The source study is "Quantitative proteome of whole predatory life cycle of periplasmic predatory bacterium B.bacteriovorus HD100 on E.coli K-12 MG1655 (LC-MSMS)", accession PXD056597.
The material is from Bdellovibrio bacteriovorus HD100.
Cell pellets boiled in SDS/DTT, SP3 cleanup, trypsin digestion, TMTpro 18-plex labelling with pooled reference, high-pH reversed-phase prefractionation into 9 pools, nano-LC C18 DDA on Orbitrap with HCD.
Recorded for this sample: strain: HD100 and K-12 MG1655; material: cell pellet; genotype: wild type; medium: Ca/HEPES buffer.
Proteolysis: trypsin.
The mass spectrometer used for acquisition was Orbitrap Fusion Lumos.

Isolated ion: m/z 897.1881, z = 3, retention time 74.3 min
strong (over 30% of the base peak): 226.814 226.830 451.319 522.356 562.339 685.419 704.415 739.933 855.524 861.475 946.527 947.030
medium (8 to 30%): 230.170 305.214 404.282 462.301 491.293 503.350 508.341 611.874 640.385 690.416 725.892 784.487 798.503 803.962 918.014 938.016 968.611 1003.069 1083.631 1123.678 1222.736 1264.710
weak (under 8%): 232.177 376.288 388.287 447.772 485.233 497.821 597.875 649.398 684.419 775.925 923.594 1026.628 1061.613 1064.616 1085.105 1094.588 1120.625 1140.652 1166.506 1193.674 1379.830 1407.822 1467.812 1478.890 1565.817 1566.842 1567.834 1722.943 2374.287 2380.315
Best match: [+304.2071]-WK[+304.2071]AEVGQAQDLGIYAK[+304.2071]
ID confidence: 0.99
Mods: a TMTpro tag on the N-terminus, a TMTpro tag on K2 and a TMTpro tag on K16
Formula: C105[13C]21H200N24[15N]6O33
Precursor mass error: +0.1 ppm
Backbone bonds with an ion: 15 of 15
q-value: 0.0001
Source protein: DUF4340 domain-containing protein (Bd1026, Q6MP40)
Position in protein: 259-274
Neutral mass: 2688.542 Da
Peaks accounted for:
305.21,intact tag
451.32,y(1)+
462.30,b(2)++
491.29,b(1)+
497.82,b(3)++
522.36,y(2)+
562.34,b(4)++
611.87,b(5)++
640.39,b(6)++
685.42,y(3)+
704.42,b(7)++
725.89,y(11)-NH3++
739.93,b(8)++
798.50,y(4)+
803.96,b(9)++
855.52,y(5)+
861.48,b(10)++
918.01,b(11)++
923.59,b(2)+
938.02,b(12)-NH3++
946.53,b(12)++
947.03,b(12)++ 13C
968.61,y(6)+
1003.07,b(13)++
1083.63,y(7)+
1123.68,b(4)+
1193.67,y(8)-H2O+
1222.74,b(5)+
1264.71,y(9)-H2O+
1379.83,a(7)+
1407.82,b(7)+
1467.81,y(11)+